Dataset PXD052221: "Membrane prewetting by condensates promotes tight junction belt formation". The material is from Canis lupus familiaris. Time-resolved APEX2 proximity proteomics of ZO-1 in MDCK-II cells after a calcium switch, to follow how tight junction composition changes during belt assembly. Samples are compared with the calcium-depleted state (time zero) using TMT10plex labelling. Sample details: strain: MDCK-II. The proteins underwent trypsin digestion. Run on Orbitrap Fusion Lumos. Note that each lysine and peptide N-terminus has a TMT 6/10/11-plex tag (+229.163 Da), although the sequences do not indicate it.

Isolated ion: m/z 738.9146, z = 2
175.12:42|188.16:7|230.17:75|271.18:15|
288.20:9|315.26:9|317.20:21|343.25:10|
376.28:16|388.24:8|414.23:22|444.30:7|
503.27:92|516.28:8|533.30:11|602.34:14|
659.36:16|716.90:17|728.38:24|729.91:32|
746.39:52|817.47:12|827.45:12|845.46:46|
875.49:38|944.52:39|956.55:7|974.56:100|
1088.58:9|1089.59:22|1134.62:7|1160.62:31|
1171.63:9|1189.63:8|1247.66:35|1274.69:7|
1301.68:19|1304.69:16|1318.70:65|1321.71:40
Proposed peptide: SADVGSVVSGTLR
Certainty: 99%
PTMs: only the fixed ones
Molecular formula: C59[13C]4H110N17[15N]O22
Theoretical neutral mass: 1475.8147 Da
Mass error: -0.0 ppm
Explained intensity: 72%
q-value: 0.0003
Measured neutral mass: 1475.815 Da
Fragment annotation:
175.12  y1
230.17  whole tag
271.18  y2-NH3
288.20  y2
317.20  b1
388.24  b2
503.27  b3
516.28  y5-NH3
533.30  y5
602.34  b4
659.36  b5
728.38  b6-H2O
729.91  p-H2O++
746.39  b6
817.47  a7
827.45  b7-H2O
845.46  b7
875.49  y9
944.52  b8
956.55  y10-H2O
974.56  y10
1088.58  b10
1089.59  y11
1160.62  y12
1189.63  b11